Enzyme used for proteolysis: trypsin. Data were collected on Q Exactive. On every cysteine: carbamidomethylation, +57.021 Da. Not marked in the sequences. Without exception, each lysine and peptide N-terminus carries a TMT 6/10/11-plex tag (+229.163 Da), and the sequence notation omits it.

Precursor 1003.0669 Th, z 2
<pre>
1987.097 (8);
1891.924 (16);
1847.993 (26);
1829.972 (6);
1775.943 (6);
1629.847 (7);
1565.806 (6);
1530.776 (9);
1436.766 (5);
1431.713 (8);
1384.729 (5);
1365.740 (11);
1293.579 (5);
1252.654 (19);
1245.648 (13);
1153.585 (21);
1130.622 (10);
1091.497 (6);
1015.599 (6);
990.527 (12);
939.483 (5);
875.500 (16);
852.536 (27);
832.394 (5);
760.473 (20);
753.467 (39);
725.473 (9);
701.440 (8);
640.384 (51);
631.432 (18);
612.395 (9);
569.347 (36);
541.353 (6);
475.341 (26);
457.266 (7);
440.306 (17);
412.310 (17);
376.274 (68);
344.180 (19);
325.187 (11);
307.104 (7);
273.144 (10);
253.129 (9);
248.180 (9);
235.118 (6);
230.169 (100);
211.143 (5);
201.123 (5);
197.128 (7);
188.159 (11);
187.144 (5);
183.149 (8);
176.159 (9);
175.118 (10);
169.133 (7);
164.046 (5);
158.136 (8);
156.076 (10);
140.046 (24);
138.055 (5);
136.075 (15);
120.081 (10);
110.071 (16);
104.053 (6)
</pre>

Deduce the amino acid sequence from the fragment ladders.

A precursor at m/z 1003.0669 with charge 2+ means a neutral mass of 2004.119 Da.

y fragments, read from the C-terminus, starting with one water and one proton (19.018):
y1 376.274: +357.256 = K(+229.16)
y2 475.341: +99.067 = V
y? 631.432: +156.091 = a gap consistent with R, or G + V
y? 760.473: +129.041 = E
y? 875.500: +115.027 = D
y? 990.527: +115.027 = D
y? 1153.585: +163.058 = Y
y? 1252.654: +99.069 = V
y? 1365.740: +113.086 = L/I
y? 1436.766: +71.026 = A
y? 1565.806: +129.040 = E
MH+ minus the last y ion: 439.32 = unidentified residues

Beginning at a proton (1.007), read the b ions from the N-terminus:
b2 440.306: +439.299 = a gap consistent with L/I + P, after taking off the terminal +229.16
b3 569.347: +129.041 = E
b4 640.384: +71.037 = A
b5 753.467: +113.083 = L/I
b6 852.536: +99.069 = V
b7 1015.599: +163.063 = Y
b8 1130.622: +115.023 = D
b9 1245.648: +115.026 = D
b? 1431.713: +186.065 = a gap consistent with W, or A + D, or E + G
b? 1530.776: +99.063 = V
b? 1629.847: +99.071 = V
From the final b ion to the whole peptide (MH+ minus water): 357.27 = K(+229.16)

b 1431.713 plus y 631.432 differs from the neutral mass plus two protons by 57.01 = G

So far the sequence reads [gap 439.299]EALVYDDEGVVK, with masses in place of the unread parts. L = Leu or Ile.

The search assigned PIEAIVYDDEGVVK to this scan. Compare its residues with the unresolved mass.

439.299: [TMT6plex]-PI, 439.300 by calculation
The whole peptide comes to 2004.119 Da, against 2004.119 measured.

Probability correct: 99%
Peaks accounted for: 230.169 (whole tag); 376.274 (y1); 640.384 (b4); 753.467 (b5); 569.347 (b3); 852.536 (b6); 475.341 (y2); 1153.585 (y8); 760.473 (y5); 1252.654 (y9); 631.432 (y4); 412.310 (a2); 440.306 (b2); 875.500 (y6); 136.075 (Imm-Y); 1245.648 (b9); 990.527 (y7); 1365.740 (y10); 1130.622 (b8); 1530.776 (b12); 725.473 (a5); 1431.713 (b11); 1629.847 (b13); 1015.599 (b7); 541.353 (a3); 1565.806 (y12); 1436.766 (y11)